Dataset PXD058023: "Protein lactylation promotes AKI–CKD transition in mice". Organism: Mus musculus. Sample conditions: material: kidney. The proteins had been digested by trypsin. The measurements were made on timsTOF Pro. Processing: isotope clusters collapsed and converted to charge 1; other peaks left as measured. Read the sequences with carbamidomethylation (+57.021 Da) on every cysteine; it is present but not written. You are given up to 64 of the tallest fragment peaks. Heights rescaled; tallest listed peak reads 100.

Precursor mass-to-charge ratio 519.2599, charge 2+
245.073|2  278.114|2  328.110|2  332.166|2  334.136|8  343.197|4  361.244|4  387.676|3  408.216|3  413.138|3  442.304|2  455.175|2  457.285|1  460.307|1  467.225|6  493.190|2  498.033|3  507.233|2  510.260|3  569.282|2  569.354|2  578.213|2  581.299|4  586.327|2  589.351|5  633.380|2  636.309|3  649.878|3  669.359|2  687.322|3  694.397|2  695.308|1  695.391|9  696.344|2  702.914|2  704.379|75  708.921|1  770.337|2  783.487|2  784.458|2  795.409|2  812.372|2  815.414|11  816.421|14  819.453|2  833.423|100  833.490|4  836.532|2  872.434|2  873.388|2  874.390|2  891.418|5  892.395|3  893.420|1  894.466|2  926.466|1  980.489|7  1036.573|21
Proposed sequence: GFEDEVK[hydroxyisobutyryl]K, 80%; GFEDEVKK[hydroxyisobutyryl], 10%
Protein match: eIF5-mimic protein 2 (Bzw1, Q9CQC6)
Species: Mus musculus
Precursor neutral mass: 1036.505 Da
Peak annotations for the first candidate: {"y2": 361.24, "y3": 460.31, "y4": 589.35, "y5": 704.38, "y6": 833.42, "y7": 980.49, "b3": 334.14, "b5": 578.21, "b7": 891.42, "y3-H2O": 442.30, "y6-H2O": 815.41, "y6-H2O++": 408.22, "b7-H2O": 873.39, "b7-NH3": 874.39, "p-H2O++": 510.26}